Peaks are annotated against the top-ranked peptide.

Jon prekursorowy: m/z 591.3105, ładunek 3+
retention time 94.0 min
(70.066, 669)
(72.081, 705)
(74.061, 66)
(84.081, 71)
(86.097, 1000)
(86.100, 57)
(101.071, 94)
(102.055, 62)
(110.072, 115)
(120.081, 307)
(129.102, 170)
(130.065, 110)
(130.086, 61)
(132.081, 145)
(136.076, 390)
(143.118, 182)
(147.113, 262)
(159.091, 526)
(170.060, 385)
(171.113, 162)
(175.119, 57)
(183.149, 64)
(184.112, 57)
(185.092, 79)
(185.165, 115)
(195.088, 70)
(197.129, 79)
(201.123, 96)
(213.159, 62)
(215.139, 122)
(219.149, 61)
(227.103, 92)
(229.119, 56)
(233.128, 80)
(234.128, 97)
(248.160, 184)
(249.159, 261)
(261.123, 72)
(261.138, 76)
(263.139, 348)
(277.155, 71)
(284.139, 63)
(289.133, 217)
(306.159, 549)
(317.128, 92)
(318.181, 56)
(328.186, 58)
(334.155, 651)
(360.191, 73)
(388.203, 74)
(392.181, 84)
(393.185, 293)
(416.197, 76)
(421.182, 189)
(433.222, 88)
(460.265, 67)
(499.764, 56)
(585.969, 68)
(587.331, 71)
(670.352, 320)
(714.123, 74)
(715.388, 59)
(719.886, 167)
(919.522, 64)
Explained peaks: 147.113 y1, 74.061 y1²⁺, 248.160 y2, 919.522 y8, 460.265 y8²⁺, 670.352 y12²⁺, 719.886 y13²⁺, 334.155 b2, 433.222 b3, 129.102 y1-H2O, 130.086 y1-NH3, 306.159 a2, 195.088 int GH, 197.129 int VP, 201.123 int TV, 215.139 int IT, 227.103 int PE, 393.185 int GHPT, 421.182 int PEGH, 70.066 imm. P, 72.081 imm. V, 84.081 imm. K-NH3, 86.097 imm. L/I, 102.055 imm. E, 110.072 imm. H, 120.081 imm. F, 159.091 imm. W
Rank 1: WFVPEGHPTVFNITK
Estimated confidence: 0.90
Formula: C86H122N20O21
Error: +0.2 ppm
Share of listed intensity explained: 63%
Bond coverage: 5 of 14
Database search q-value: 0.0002
Protein match: Trehalose synthase (CNAG_03113, J9VPC4)
Species: Cryptococcus neoformans
Precursor neutral mass: 1770.910 Da
Residues whose order the peaks leave open: W1-F2, P4-H7, P8-I13

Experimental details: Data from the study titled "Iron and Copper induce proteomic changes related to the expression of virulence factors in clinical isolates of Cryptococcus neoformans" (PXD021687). Species: Cryptococcus neoformans VNI. Recorded for this sample: strain: clinical isolate 2807 (VNI); material: cytoplasmic protein extract of yeast cells; medium: minimal medium. Digestion: trypsin. Spectra were acquired on Q Exactive HF.